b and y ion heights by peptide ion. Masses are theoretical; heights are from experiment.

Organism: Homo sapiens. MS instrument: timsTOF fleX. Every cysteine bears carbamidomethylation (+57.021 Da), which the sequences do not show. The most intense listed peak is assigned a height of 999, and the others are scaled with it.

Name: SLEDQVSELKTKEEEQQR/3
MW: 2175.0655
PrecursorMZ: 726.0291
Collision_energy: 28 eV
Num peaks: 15
330.166 165 b3
473.733 472 y7^2+
573.251 386 b5
588.304 343 y9^2+
672.320 490 b6
689.321 221 y5
709.368 227 y11^2+
744.383 282 b13^2+
752.884 558 y12^2+
802.418 392 y13^2+
818.364 349 y6
866.447 417 y14^2+
923.961 570 y15^2+
988.482 999 y16^2+
1047.506 233 y8

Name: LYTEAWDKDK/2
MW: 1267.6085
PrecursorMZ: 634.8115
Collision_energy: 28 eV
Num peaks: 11
277.155 880 b2
390.235 321 y3
505.262 788 y4
578.282 550 b5
691.341 999 y5
762.378 586 y6
879.388 559 b7
891.421 458 y7
992.468 779 y8
1122.510 532 b9
1155.532 376 y9

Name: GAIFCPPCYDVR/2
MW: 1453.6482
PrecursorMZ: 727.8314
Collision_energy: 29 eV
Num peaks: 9
389.214 779 y3
389.218 560 b4
549.249 999 b5
552.278 865 y4
809.361 609 y6
906.414 524 y7
1066.444 682 y8
1066.448 256 b9
1213.513 865 y9

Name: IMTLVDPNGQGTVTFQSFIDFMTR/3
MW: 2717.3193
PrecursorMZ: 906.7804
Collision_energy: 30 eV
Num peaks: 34
276.167 676 y2
346.180 427 b3
407.207 427 y3
459.264 999 b4
554.276 411 y4
558.332 886 b5
572.776 773 y9^2+
646.311 676 y10^2+
669.302 983 y5
673.359 532 b6
696.834 596 y11^2+
746.369 282 y12^2+
782.387 959 y6
825.403 725 y14^2+
884.455 395 b8
889.433 709 y15^2+
917.943 379 y16^2+
929.455 379 y7
941.476 379 b9
1016.487 532 y8
1023.491 798 y18^2+
1069.535 419 b10
1081.005 540 y19^2+
1126.556 411 b11
1130.539 644 y20^2+
1144.546 653 y9
1187.081 540 y21^2+
1227.604 443 b12
1237.605 854 y22^2+
1291.614 451 y10
1326.672 250 b13
1392.662 185 y11
1427.720 185 b14
1491.730 161 y12

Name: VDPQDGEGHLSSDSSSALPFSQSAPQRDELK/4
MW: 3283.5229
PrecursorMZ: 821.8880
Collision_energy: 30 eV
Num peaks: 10
215.103 164 b2
568.254 835 b11^2+
629.823 378 y11^2+
751.884 442 y13^2+
799.832 221 b16^2+
808.426 714 y14^2+
843.944 999 y15^2+
891.892 450 b18^2+
956.516 257 y8
1502.760 293 y13

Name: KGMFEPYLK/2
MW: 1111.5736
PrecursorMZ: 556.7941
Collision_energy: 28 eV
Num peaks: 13
260.197 379 y2
317.164 310 b3
423.260 605 y3
464.233 469 b4
520.313 749 y4
593.275 447 b5
649.356 280 y5
690.328 394 b6
796.424 447 y6
853.391 295 b7
927.464 484 y7
966.475 651 b8
984.486 999 y8

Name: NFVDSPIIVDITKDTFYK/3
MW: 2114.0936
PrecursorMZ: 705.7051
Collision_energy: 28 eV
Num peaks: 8
361.187 471 b3
673.319 162 y5
776.935 999 y13^2+
801.414 179 y6
820.451 641 y14^2+
877.964 487 y15^2+
927.498 211 y16^2+
1130.573 374 y9

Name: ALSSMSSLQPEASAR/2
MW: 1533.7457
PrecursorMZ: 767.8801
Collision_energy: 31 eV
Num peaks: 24
246.156 76 y2
272.160 95 b3
333.188 119 y3
359.193 91 b4
404.225 120 y4
490.233 279 b5
533.268 112 y5
577.265 156 b6
630.321 999 y6
664.297 146 b7
758.379 284 y7
777.381 100 b8
871.463 157 y8
905.440 197 b9
958.495 99 y9
1002.492 16 b10
1045.527 275 y10
1131.535 31 b11
1176.568 65 y11
1202.572 57 b12
1263.600 54 y12
1289.604 71 b13
1350.632 79 y13
1360.641 67 b14